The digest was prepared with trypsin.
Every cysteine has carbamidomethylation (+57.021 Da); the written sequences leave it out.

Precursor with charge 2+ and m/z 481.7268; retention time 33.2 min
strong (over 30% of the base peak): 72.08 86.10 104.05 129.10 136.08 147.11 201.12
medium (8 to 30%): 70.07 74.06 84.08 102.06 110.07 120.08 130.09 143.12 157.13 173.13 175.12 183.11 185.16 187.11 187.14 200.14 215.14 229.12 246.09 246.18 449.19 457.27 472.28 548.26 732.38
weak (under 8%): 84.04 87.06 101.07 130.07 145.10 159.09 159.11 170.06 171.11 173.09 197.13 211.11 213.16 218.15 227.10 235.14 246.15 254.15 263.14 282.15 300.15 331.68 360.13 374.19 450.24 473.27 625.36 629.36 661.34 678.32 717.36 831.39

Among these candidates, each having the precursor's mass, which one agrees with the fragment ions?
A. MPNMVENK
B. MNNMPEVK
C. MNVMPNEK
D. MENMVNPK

B

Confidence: almost certain, 99%
Peak annotations:
- y1-H2O, 129.10
- V immonium, 72.08
- M immonium, 104.05
- y1, 147.11
- K-NH3 immonium, 84.08
- y4, 472.28
- P immonium, 70.07
- y1-NH3, 130.09
- y2, 246.18
- b2, 246.09
- E immonium, 102.06
- N immonium, 87.06
- b3, 360.13
- E-H2O immonium, 84.04
- y6, 717.36